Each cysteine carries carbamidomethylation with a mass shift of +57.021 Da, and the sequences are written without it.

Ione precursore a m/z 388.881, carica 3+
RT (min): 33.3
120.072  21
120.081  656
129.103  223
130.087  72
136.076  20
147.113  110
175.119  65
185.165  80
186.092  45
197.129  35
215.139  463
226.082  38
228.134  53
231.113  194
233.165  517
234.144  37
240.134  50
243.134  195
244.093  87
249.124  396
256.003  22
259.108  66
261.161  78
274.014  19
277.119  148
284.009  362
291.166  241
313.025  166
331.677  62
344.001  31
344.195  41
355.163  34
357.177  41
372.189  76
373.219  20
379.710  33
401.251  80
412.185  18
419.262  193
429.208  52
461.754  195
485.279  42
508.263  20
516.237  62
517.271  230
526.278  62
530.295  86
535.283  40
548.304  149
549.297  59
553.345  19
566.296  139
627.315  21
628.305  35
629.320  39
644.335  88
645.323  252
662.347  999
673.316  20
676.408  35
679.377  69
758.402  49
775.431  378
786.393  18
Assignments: 147.113 [y1 +K] | 234.144 [y2 +S] | 291.166 [y3 +G] | 419.262 [y4 +K] | 548.304 [y5 +E] | 662.347 [y6 +N] | 331.677 [y6²⁺] | 775.431 [y7 +I] | 461.754 [y8²⁺ +F] | 526.278 [y9²⁺ +E] | 243.134 [b2 +IE] | 129.103 [y1-H2O] | 130.087 [y1-NH3] | 401.251 [y4-H2O] | 530.295 [y5-H2O] | 644.335 [y6-H2O] | 645.323 [y6-NH3] | 758.402 [y7-NH3] | 379.710 [y7-NH3²⁺] | 517.271 [y9-H2O²⁺] | 372.189 [b3-H2O] | 485.279 [b4-H2O] | 215.139 [a2] | 226.082 [int(NE-H2O)] | 228.134 [int(IN)] | 233.165 [int(FI-CO)] | 244.093 [int(NE)] | 249.124 [int(EF-CO)] | 259.108 [int(EF-H2O)] | 261.161 [int(FI)] | 277.119 [int(EF)] | 357.177 [int(INE)] | 429.208 [int(NEKG)] | 120.081 [immonium F]
Interpretation: IEFINEKGSK
Chance of being right: 99%
Modified residues: none
Formula: C52H85N13O17
Calculated monoisotopic mass: 1163.6186 Da
Share of listed intensity explained: 78%
Bond coverage: 9 of 9
Protein match: Nuclear protein AMMECR1 (AMMECR1, Q9Y4X0)
Position in protein: 241-250
Observed mass: 1163.621 Da

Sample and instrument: This sample is of Homo sapiens origin. Proteins were digested with trypsin. Dissociation method: HCD.